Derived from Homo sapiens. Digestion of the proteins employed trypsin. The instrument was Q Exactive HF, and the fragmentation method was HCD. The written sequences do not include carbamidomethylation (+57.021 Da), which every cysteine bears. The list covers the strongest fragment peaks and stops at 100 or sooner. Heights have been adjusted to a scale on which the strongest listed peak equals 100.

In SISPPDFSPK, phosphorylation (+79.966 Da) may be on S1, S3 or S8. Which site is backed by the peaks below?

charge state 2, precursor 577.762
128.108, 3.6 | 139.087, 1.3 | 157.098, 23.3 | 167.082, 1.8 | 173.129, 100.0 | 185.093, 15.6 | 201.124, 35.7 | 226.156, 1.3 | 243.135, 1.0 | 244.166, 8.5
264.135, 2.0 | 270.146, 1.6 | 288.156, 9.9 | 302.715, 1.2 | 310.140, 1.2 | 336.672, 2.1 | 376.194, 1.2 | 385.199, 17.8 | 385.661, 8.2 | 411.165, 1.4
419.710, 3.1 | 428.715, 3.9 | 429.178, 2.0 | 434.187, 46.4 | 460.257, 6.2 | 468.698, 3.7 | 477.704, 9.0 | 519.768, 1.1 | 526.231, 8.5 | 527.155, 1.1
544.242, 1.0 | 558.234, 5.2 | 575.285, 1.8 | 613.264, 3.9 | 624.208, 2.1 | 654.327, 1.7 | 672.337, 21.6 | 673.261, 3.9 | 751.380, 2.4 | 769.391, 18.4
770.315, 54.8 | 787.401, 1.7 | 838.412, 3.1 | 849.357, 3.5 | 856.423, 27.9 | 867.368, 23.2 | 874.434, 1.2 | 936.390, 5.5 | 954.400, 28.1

Localization to S8 is in line with y7++ at 434.187, y6+ at 770.315 and y7+ at 867.368; localization to S3 is not. When tested against b2+ at 201.124, y7++ at 434.187 and y6+ at 770.315, the placement at S8 holds and the placement at S1 does not. The residue carrying it is S8: SISPPDFS(+79.97)PK.

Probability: 99%
Assigned peaks:
* 157.10 = internal SP-CO
* 167.08 = internal SP-H2O
* 173.13 = a2+
* 185.09 = internal SP
* 201.12 = b2+
* 226.16 = y2-H2O+
* 244.17 = y2+
* 270.15 = b3-H2O+
* 288.16 = b3+
* 310.14 = internal PPD
* 336.67 = y6-H3PO4++
* 385.20 = y7-H3PO4++
* 385.66 = y6++
* 411.17 = y3+
* 428.72 = y8-H3PO4++
* 434.19 = y7++
* 460.26 = y4-H3PO4+
* 468.70 = y8-H2O++
* 477.70 = y8++
* 527.16 = internal PDFS(+79.97)
* 558.23 = y4+
* 575.29 = y5-H3PO4+
* 624.21 = internal PPDFS(+79.97)
* 672.34 = y6-H3PO4+
* 673.26 = y5+
* 769.39 = y7-H3PO4+
* 770.32 = y6+
* 849.36 = y7-H2O+
* 856.42 = y8-H3PO4+
* 867.37 = y7+
* 936.39 = y8-H2O+
* 954.40 = y8+